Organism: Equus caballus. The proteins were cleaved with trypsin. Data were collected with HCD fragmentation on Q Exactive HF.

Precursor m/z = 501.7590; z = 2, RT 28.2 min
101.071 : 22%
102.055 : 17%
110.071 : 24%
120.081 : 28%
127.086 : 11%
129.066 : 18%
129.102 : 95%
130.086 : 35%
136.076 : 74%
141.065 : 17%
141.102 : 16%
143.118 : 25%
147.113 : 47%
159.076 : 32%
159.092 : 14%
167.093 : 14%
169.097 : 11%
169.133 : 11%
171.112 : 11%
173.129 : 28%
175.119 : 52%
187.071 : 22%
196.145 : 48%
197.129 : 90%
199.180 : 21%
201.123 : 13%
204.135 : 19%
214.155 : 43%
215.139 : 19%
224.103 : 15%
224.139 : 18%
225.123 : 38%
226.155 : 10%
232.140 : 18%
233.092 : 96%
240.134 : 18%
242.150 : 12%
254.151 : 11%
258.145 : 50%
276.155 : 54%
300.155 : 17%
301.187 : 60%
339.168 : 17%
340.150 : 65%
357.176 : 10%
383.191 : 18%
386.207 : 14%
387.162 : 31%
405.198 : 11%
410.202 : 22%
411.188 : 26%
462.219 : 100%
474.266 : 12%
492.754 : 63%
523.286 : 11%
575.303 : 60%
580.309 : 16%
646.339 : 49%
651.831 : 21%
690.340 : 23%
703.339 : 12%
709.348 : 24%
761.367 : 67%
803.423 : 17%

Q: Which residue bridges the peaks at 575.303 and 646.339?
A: The interval measures 71.036 and matches alanine (A), residue mass 71.037.

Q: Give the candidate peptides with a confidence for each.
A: QLDALGQ(deam)EK
Match probability: 99%
Lower-ranked matches: none found

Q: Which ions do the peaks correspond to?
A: y4 = 462.219, y1-H2O = 129.102, y7 = 761.367, b3-NH3 = 340.150, prec-H2O++ = 492.754, y5 = 575.303, y2 = 276.155, y2-H2O = 258.145, y6 = 646.339, y1 = 147.113, a2 = 214.155, b2-NH3 = 225.123, y1-NH3 = 130.086, internal DA-CO = 159.076, b4-NH3 = 411.188, internal LG-CO = 143.118, b7-H2O = 709.348, a1 = 101.071, internal DA = 187.071, b4-H2O = 410.202, b2-H2O = 224.139, b3-H2O = 339.168, internal LDA = 300.155, imm. E = 102.055, b6-H2O = 580.309, b2 = 242.150, internal LG = 171.112, b5-H2O = 523.286, y3 = 405.198, b3 = 357.176

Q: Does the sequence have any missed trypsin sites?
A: None.

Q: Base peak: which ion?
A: m/z 462.219 is identified as y4, representing the last 4 residues (GQEK), charge 1+.

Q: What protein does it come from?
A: Keratin, type II cytoskeletal 8 (KRT8, A0A5F5PVN6), residues 156 to 164.